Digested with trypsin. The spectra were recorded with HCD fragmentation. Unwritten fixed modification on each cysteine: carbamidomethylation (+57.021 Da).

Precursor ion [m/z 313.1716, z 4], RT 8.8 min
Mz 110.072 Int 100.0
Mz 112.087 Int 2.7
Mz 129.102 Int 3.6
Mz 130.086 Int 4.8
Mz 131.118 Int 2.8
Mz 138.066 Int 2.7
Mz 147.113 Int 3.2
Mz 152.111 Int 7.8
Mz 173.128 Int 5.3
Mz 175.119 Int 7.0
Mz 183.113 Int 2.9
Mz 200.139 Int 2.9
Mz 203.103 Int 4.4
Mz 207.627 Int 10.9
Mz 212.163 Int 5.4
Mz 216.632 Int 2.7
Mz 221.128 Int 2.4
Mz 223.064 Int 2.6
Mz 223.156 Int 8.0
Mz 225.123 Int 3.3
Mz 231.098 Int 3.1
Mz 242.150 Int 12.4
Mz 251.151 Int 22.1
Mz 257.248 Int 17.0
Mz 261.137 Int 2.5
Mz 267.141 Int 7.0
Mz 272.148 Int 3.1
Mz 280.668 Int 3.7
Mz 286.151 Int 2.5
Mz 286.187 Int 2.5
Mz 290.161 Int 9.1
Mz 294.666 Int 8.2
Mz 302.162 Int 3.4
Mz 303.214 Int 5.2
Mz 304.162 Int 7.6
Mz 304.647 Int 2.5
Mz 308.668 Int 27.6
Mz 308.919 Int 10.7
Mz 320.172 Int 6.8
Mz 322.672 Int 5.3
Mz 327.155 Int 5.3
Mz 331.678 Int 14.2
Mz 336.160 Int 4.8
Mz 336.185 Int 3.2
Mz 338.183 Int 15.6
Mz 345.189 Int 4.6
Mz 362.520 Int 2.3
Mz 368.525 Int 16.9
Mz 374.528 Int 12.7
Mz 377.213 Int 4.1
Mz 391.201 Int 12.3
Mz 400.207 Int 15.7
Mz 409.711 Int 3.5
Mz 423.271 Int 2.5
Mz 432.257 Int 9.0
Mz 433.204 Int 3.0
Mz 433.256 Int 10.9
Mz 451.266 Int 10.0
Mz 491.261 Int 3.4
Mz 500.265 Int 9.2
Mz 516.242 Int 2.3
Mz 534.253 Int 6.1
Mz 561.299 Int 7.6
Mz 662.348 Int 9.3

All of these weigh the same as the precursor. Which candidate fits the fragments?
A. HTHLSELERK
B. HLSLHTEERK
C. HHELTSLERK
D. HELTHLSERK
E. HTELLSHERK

Answer: B
Matching the b and y ions to the spectrum gives 7 for A, 18 for B, 8 for C, 7 for D and 7 for E.

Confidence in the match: near certain, 99%
Fragment matches: 110.072 (imm. H), 112.087 (imm. R-NH3), 129.102 (y1-H2O), 130.086 (y1-NH3), 147.113 (y1), 152.111 (y2 2+), 203.103 (TE-CO internal), 207.627 (y3-H2O 2+), 216.632 (y3 2+), 223.156 (a2), 231.098 (TE internal), 251.151 (b2), 267.141 (y6 3+), 272.148 (y4-H2O 2+), 286.151 (ER internal), 286.187 (y2-NH3), 294.666 (b5 2+), 303.214 (y2), 308.668 (precursor-H2O 4+), 308.919 (precursor-NH3 4+), 320.172 (b3-H2O), 322.672 (y5-H2O 2+), 331.678 (y5 2+), 336.185 (b6-H2O 2+), 338.183 (b3), 345.189 (b6 2+), 368.525 (b9 3+), 391.201 (y6-H2O 2+), 400.207 (y6 2+), 409.711 (b7 2+), 423.271 (a4), 432.257 (y3), 433.256 (b4-H2O), 451.266 (b4), 491.261 (y8-H2O 2+), 500.265 (y8 2+), 516.242 (TEER internal), 561.299 (y4), 662.348 (y5)